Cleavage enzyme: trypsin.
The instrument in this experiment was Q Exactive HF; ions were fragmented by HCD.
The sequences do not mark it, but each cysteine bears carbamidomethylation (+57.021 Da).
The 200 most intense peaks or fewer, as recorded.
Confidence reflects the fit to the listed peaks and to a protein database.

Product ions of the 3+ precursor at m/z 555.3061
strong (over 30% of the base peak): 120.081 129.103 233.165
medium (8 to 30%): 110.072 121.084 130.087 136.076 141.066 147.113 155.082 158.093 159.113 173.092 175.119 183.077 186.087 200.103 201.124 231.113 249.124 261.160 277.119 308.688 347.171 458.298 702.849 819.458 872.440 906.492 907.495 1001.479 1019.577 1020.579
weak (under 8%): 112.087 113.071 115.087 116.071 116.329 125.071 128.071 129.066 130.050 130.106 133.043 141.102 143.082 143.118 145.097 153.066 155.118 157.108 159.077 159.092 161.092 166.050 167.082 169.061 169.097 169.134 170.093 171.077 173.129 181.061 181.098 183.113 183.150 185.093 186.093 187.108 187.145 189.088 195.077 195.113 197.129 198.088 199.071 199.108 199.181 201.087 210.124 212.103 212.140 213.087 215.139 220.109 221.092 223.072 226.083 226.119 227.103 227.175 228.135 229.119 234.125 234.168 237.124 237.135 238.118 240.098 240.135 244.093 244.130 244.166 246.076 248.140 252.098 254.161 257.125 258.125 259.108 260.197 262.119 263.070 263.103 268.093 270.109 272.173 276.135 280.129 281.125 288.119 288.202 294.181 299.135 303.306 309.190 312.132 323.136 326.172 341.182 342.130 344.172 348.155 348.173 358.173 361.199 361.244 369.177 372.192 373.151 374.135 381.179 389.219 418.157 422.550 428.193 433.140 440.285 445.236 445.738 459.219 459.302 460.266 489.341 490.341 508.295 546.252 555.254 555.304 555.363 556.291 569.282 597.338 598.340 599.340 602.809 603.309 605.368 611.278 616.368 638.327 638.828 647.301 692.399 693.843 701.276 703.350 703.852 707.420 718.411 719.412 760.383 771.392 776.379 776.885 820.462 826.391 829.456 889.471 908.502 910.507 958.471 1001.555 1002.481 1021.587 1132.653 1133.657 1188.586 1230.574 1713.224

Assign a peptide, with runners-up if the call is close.
- NAAQFLLSTNDKTIK	almost certain

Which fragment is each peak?
120.081 immonium F; 121.084 immonium F iso1; 129.103 y1-H2O; 130.087 y1-NH3; 130.106 y1-H2O iso1; 147.113 y1; 158.093 a2; 169.061 b2-NH3; 186.087 b2; 240.098 b3-NH3; 257.125 b3; 260.197 y2; 347.171 internal AQF; 348.173 internal AQF iso1; 358.173 internal NDK; 361.244 y3; 389.219 internal QFL; 418.157 internal STND; 445.236 y8-NH3^2; 445.738 y8-NH3^2 iso1; 459.219 internal TNDK; 489.341 y4; 490.341 y4 iso1; 555.304 precursor^3; 718.411 y6; 719.412 y6 iso1; 819.458 y7; 820.462 y7 iso1; 889.471 y8-NH3; 906.492 y8; 907.495 y8 iso1; 908.502 y8 iso2; 1001.555 y9-H2O; 1019.577 y9; 1020.579 y9 iso1; 1021.587 y9 iso2; 1132.653 y10; 1133.657 y10 iso1

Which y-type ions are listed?
y1, y2, y3, y4, y6, y7, y8, y9 and y10.